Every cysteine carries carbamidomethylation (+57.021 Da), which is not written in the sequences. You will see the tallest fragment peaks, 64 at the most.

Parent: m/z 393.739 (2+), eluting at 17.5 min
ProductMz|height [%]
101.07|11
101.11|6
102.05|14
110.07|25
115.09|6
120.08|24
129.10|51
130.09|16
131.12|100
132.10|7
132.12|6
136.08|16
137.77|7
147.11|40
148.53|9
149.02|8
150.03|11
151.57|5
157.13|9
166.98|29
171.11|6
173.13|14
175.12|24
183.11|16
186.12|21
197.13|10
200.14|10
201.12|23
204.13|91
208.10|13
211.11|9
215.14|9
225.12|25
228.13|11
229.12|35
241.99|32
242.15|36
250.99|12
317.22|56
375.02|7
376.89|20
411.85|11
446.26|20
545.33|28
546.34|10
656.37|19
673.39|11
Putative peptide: LQVELGK
Chance of being right: 99%
Mods: none; Cleavages seen: 5 of 6; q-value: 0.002; Residues whose order the peaks leave open: L1-Q2
Peak identities:
y(1): 147.11
y(2): 204.13
y(3): 317.22
y(4): 446.26
y(5): 545.33
b(2): 242.15
y(1)-H2O: 129.10
y(1)-NH3: 130.09
y(2)-H2O: 186.12
y(6)-NH3: 656.37
b(2)-NH3: 225.12
imm(Q): 101.07
imm(K): 101.11
imm(E): 102.05

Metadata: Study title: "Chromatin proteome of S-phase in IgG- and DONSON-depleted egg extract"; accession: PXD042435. Species: Xenopus laevis. Conditions of this sample: material: egg extract replicating chromatin; fraction: band 07. Digest: trypsin. The experiment used Orbitrap Fusion Lumos as its mass spectrometer.